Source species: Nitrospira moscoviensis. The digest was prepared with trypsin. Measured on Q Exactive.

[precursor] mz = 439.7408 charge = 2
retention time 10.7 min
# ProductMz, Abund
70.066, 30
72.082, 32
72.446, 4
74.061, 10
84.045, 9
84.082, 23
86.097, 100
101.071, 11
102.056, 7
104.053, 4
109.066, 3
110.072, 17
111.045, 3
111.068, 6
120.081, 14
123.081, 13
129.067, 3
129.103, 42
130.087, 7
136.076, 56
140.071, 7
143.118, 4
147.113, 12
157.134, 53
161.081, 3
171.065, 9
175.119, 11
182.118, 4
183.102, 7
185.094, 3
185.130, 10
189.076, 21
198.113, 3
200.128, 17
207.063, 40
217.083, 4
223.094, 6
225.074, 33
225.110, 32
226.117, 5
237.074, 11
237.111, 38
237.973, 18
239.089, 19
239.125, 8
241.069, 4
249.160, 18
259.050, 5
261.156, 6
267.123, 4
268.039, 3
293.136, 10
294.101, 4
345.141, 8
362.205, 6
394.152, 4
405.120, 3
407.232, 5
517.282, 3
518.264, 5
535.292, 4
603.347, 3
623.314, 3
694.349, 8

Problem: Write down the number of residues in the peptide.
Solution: Its length is 9 residues.

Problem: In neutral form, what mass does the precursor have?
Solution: Taking the proton mass 1.00728 off the m/z and then multiplying by 2 gives 877.467 Da.

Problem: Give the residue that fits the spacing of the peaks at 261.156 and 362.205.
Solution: For a gap of 101.049, the match is threonine (T), with residue mass 101.048.

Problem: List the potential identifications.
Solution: AIAGGFTNK
Probability: 99%
Runners-up: none

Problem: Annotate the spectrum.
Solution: 74.06 (imm. T); 84.08 (imm. K-NH3); 86.10 (imm. L/I); 120.08 (imm. F); 129.10 (y1-H2O+); 130.09 (y1-NH3+); 147.11 (y1+); 157.13 (a2+); 185.13 (b2+); 261.16 (y2+); 362.21 (y3+); 517.28 (b6+); 623.31 (y6+); 694.35 (y7+)

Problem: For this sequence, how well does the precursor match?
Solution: The error is +1.5 ppm, given a calculated m/z of 439.7402.

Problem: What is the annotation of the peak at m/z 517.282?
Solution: What appears at m/z 517.282 is b6+, namely the first 6 residues (AIAGGF), charge 1+.

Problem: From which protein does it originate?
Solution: Uncharacterized protein (NITMOv2_0210, A0A0K2G711), residues 250 to 258.